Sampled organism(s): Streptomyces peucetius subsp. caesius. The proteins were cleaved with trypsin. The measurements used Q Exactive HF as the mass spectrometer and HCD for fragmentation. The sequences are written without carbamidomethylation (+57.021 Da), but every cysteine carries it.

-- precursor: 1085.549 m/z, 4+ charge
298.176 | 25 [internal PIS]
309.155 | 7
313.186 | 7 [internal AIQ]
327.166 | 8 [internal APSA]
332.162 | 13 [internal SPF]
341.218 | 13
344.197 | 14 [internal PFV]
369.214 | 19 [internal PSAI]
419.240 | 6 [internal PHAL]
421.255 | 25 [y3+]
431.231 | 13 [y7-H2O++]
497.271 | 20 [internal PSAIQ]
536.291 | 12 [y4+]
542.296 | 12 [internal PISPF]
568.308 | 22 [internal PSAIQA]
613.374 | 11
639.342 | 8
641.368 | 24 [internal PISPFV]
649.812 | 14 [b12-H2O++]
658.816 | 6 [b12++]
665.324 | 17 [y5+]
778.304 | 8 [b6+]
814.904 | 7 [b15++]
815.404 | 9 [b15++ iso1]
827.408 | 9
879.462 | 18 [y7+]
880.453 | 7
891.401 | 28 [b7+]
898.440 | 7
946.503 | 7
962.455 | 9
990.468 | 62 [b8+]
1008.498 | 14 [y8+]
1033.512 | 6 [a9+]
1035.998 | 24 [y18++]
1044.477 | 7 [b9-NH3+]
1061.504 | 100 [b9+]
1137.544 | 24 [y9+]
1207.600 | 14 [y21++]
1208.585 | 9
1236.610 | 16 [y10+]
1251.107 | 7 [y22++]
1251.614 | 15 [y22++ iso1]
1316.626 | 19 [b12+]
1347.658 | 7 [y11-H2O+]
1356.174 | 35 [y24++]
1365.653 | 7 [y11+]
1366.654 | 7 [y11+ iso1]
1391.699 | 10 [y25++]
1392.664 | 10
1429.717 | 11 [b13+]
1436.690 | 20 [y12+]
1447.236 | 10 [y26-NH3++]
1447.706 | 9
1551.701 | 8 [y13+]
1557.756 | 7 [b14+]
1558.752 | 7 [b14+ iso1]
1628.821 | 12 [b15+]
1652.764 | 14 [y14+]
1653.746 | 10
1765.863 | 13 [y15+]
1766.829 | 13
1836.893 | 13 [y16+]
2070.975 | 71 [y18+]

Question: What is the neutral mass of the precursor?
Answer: Neutral mass = 4 × (m/z − 1.00728) = 4338.167 Da.

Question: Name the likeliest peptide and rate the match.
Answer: YAYHQDLVAPSAIQAPISPFVPHALTDAEVEETIEDFVR [99%]